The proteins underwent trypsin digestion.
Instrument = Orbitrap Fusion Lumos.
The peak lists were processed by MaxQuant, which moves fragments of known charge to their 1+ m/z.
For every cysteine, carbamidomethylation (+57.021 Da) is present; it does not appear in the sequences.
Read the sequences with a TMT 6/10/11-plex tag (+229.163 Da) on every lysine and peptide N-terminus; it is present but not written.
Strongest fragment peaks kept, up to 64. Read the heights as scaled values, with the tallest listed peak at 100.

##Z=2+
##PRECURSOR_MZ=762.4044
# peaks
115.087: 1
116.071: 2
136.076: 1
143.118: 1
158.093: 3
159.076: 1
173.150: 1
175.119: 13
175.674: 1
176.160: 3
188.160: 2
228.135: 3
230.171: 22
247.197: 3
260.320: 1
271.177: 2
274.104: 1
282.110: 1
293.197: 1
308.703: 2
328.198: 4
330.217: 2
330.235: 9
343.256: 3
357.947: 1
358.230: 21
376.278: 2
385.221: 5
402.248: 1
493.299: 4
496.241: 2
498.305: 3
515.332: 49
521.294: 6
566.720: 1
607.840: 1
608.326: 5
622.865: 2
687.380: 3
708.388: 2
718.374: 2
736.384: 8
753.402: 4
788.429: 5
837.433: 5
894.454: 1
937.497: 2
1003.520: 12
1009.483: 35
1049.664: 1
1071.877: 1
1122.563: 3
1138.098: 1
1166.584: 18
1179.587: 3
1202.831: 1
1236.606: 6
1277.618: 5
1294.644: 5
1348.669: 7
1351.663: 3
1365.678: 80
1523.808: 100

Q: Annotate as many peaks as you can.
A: [(175.119, "y1 +R"), (402.248, "y4 +GGL"), (515.332, "y5 +L"), (687.380, "y7 +GD"), (788.429, "y8 +T"), (1003.520, "y10 +SQ"), (1166.584, "y11 +Y"), (358.230, "b1 +Q"), (521.294, "b2 +Y"), (608.326, "b3 +S"), (736.384, "b4 +Q"), (837.433, "b5 +T"), (894.454, "b6 +G"), (1009.483, "b7 +D"), (1122.563, "b8 +L"), (1179.587, "b9 +G"), (1236.606, "b10 +G"), (158.093, "y1-NH3"), (271.177, "y2-NH3"), (328.198, "y3-NH3"), (385.221, "y4-NH3"), (498.305, "y5-NH3"), (718.374, "b4-H2O"), (330.235, "a1"), (493.299, "a2"), (708.388, "a4"), (753.402, "precursor-H2O²⁺"), (1523.808, "precursor"), (159.076, "int(TG)"), (228.135, "int(LGG)"), (274.104, "int(TGD)"), (136.076, "imm(Y)"), (230.171, "intact tag")]

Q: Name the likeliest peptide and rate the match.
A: QYSQTGDLGGLR
Confidence in the match: 99%
Also possible: nothing close